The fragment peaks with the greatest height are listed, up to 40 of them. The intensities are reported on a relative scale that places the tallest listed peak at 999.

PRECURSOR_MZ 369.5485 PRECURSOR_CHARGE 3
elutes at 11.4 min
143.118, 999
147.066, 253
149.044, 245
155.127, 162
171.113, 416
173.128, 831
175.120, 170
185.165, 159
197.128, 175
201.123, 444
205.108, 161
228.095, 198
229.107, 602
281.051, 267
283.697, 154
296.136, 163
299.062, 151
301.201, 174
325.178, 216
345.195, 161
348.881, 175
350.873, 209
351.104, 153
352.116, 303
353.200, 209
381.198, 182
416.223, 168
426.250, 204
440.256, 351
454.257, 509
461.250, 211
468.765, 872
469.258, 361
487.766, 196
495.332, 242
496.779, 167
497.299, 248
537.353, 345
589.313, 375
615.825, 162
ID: unassigned

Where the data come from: Sample source (organism): Homo sapiens. Experimental condition: treatment: vehicle (DMSO). enzyme=trypsin. Instrument: Orbitrap Fusion Lumos, HCD.